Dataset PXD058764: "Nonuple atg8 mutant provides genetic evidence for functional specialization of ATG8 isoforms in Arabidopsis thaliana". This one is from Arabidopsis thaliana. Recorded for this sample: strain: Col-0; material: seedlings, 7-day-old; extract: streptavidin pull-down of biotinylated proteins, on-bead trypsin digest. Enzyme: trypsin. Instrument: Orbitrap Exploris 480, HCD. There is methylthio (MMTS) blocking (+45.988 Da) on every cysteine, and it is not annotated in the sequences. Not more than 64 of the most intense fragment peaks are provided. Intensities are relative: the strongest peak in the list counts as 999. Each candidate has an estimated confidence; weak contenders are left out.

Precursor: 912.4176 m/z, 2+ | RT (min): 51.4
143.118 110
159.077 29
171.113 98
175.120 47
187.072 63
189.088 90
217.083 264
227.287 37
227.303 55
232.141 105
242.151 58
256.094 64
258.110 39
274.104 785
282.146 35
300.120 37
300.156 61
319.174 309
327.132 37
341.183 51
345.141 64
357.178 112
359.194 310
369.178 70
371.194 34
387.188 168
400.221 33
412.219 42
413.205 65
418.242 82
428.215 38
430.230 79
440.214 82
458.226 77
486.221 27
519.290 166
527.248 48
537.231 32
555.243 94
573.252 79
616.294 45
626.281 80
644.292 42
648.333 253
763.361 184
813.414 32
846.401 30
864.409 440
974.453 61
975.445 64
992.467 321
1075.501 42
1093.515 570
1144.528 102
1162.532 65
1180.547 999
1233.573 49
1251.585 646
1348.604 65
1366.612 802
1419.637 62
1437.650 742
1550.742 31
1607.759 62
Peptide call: SEGLADASTQTDETVSGR
Match confidence: 99%
Not ruled out: none close
Theoretical neutral mass: 1822.8181 Da
Precursor error: +1.4 ppm
Bond coverage: 16 of 17
Measured neutral mass: 1822.821 Da
Stretches of unproven order: S1-E2
Labelled peaks:
- 175.12: y1 +R
- 232.14: y2 +G
- 319.17: y3 +S
- 418.24: y4 +V
- 519.29: y5 +T
- 648.33: y6 +E
- 763.36: y7 +D
- 864.41: y8 +T
- 992.47: y9 +Q
- 1093.52: y10 +T
- 1180.55: y11 +S
- 1251.59: y12 +A
- 1366.61: y13 +D
- 1437.65: y14 +A
- 1550.74: y15 +L
- 1607.76: y16 +G
- 217.08: b2 +SE
- 274.10: b3 +G
- 387.19: b4 +L
- 458.23: b5 +A
- 573.25: b6 +D
- 644.29: b7 +A
- 846.40: y8-H2O
- 974.45: y9-H2O
- 975.45: y9-NH3
- 1075.50: y10-H2O
- 1162.53: y11-H2O
- 1233.57: y12-H2O
- 1348.60: y13-H2O
- 1419.64: y14-H2O
- 256.09: b3-H2O
- 369.18: b4-H2O
- 440.21: b5-H2O
- 555.24: b6-H2O
- 626.28: b7-H2O
- 189.09: a2
- 359.19: a4
- 430.23: a5
- 616.29: a7
- 143.12: internal GL-CO
- 159.08: internal AS
- 171.11: internal GL
- 187.07: internal EG
- 242.15: internal GLA
- 258.11: internal ADA
- 282.15: internal EGL-H2O
- 300.16: internal EGL
- 327.13: internal QTD-H2O
- 345.14: internal QTD
- 357.18: internal GLAD
- 371.19: internal EGLA